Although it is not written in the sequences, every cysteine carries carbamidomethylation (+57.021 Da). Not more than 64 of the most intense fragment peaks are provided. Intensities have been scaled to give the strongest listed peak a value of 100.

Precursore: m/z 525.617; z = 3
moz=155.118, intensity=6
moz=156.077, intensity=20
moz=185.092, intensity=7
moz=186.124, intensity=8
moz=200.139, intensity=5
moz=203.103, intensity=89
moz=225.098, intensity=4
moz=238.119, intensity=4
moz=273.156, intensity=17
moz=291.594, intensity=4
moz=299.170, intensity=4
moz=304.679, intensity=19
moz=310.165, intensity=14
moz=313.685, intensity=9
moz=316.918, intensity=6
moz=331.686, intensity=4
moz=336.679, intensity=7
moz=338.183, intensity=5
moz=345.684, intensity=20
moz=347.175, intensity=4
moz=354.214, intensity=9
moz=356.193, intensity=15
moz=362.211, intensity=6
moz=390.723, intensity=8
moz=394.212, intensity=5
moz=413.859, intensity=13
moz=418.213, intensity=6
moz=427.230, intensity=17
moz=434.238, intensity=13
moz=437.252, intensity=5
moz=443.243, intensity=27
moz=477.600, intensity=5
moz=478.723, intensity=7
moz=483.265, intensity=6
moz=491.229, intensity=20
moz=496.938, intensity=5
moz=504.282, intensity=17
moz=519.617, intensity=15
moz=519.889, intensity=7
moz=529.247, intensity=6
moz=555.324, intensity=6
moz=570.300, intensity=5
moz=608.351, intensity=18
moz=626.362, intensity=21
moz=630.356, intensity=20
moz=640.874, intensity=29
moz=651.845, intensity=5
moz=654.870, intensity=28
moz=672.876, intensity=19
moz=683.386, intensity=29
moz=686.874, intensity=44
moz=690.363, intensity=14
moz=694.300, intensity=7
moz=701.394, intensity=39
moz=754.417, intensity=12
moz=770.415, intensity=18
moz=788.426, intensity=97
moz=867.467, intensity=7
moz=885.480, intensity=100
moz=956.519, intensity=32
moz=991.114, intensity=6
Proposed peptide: SGKM[+15.9949]AKAPSAARSLPS
Probability correct: 0.99
Runners-up: nothing close
Chemical formula: C65H115N21O22S; Cleavages seen: 9 of 15; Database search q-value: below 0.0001; Protein match: Charged multivesicular body protein 2b (Chmp2b, Q8BJF9); Organism: Mus musculus; Observed mass: 1573.829 Da; Stretches of unproven order: S1-G2, M4-A5, A11-L14, P15-S16
What each peak is:
moz=155.118, intensity=6, assignment=unassigned
moz=156.077, intensity=20, assignment=unassigned
moz=185.092, intensity=7, assignment=y2-H2O
moz=186.124, intensity=8, assignment=internal GK
moz=200.139, intensity=5, assignment=internal AK
moz=203.103, intensity=89, assignment=y2
moz=225.098, intensity=4, assignment=unassigned
moz=238.119, intensity=4, assignment=unassigned
moz=273.156, intensity=17, assignment=b3
moz=291.594, intensity=4, assignment=unassigned
moz=299.170, intensity=4, assignment=unassigned
moz=304.679, intensity=19, assignment=unassigned
moz=310.165, intensity=14, assignment=b6++
moz=313.685, intensity=9, assignment=unassigned
moz=316.918, intensity=6, assignment=unassigned
moz=331.686, intensity=4, assignment=unassigned
moz=336.679, intensity=7, assignment=b7-H2O++
moz=338.183, intensity=5, assignment=unassigned
moz=345.684, intensity=20, assignment=b7++
moz=347.175, intensity=4, assignment=internal KM[+15.9949]A
moz=354.214, intensity=9, assignment=unassigned
moz=356.193, intensity=15, assignment=b4-CH4SO
moz=362.211, intensity=6, assignment=unassigned
moz=390.723, intensity=8, assignment=unassigned
moz=394.212, intensity=5, assignment=b8++
moz=413.859, intensity=13, assignment=unassigned
moz=418.213, intensity=6, assignment=internal M[+15.9949]AKA
moz=427.230, intensity=17, assignment=b5-CH4SO
moz=434.238, intensity=13, assignment=y9-H2O++
moz=437.252, intensity=5, assignment=unassigned
moz=443.243, intensity=27, assignment=y9++
moz=477.600, intensity=5, assignment=y14+++
moz=478.723, intensity=7, assignment=unassigned
moz=483.265, intensity=6, assignment=internal PSAAR
moz=491.229, intensity=20, assignment=b5
moz=496.938, intensity=5, assignment=unassigned
moz=504.282, intensity=17, assignment=prec-CH4SO+++
moz=519.617, intensity=15, assignment=prec-H2O+++
moz=519.889, intensity=7, assignment=unassigned
moz=529.247, intensity=6, assignment=unassigned
moz=555.324, intensity=6, assignment=b6-CH4SO
moz=570.300, intensity=5, assignment=internal PSAARS
moz=608.351, intensity=18, assignment=unassigned
moz=626.362, intensity=21, assignment=b7-CH4SO
moz=630.356, intensity=20, assignment=y6
moz=640.874, intensity=29, assignment=unassigned
moz=651.845, intensity=5, assignment=y13++
moz=654.870, intensity=28, assignment=unassigned
moz=672.876, intensity=19, assignment=unassigned
moz=683.386, intensity=29, assignment=y7-H2O
moz=686.874, intensity=44, assignment=b14++
moz=690.363, intensity=14, assignment=b7
moz=694.300, intensity=7, assignment=unassigned
moz=701.394, intensity=39, assignment=y7
moz=754.417, intensity=12, assignment=unassigned
moz=770.415, intensity=18, assignment=y8-H2O
moz=788.426, intensity=97, assignment=y8
moz=867.467, intensity=7, assignment=y9-H2O
moz=885.480, intensity=100, assignment=y9
moz=956.519, intensity=32, assignment=y10
moz=991.114, intensity=6, assignment=unassigned

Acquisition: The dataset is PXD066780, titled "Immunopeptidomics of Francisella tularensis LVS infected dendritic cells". Data were acquired on peptides that had not been treated with a protease. The data come from Q Exactive.